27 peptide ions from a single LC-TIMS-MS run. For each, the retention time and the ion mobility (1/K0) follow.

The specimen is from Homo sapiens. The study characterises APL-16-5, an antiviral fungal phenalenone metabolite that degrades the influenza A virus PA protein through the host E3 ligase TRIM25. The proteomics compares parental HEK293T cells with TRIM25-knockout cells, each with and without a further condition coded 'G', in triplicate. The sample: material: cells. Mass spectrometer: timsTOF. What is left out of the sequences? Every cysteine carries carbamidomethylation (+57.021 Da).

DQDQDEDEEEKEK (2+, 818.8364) RT 6.6 min; 1/K0 = 1.039
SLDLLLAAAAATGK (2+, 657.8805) RT 75.6 min; 1/K0 = 0.965
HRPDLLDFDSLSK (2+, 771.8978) RT 46.2 min; 1/K0 = 1.054
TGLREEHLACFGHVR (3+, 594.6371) RT 21.6 min; 1/K0 = 0.887
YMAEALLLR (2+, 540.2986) RT 55.8 min; 1/K0 = 0.886
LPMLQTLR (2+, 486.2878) RT 45.5 min; 1/K0 = 0.852
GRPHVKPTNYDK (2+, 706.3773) RT 6.7 min; 1/K0 = 0.963
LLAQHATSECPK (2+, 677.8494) RT 8.6 min; 1/K0 = 1.018
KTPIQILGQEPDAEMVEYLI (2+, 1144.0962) RT 86.1 min; 1/K0 = 1.271
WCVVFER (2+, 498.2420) RT 48.3 min; 1/K0 = 0.860
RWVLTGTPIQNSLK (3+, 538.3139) RT 49.4 min; 1/K0 = 0.837
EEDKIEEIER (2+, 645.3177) RT 16.3 min; 1/K0 = 0.947
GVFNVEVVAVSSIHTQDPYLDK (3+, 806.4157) RT 69.8 min; 1/K0 = 0.922
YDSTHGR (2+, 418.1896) RT 7.8 min; 1/K0 = 0.773
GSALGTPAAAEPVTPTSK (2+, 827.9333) RT 29.1 min; 1/K0 = 1.066
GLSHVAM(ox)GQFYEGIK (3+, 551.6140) RT 45.8 min; 1/K0 = 0.833
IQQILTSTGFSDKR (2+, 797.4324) RT 33.3 min; 1/K0 = 1.112
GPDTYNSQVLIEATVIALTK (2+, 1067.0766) RT 88.5 min; 1/K0 = 1.249
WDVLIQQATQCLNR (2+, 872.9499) RT 62.2 min; 1/K0 = 1.108
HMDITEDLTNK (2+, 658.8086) RT 27.2 min; 1/K0 = 0.942
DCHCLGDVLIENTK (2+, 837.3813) RT 42.1 min; 1/K0 = 1.079
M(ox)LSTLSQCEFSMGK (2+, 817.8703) RT 42.9 min; 1/K0 = 1.064
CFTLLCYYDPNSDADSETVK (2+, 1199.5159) RT 67.5 min; 1/K0 = 1.282
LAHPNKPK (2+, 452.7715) RT 6.3 min; 1/K0 = 0.842
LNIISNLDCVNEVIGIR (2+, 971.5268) RT 81.1 min; 1/K0 = 1.164
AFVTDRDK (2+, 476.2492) RT 8.1 min; 1/K0 = 0.839
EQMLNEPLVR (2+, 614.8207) RT 37.5 min; 1/K0 = 0.931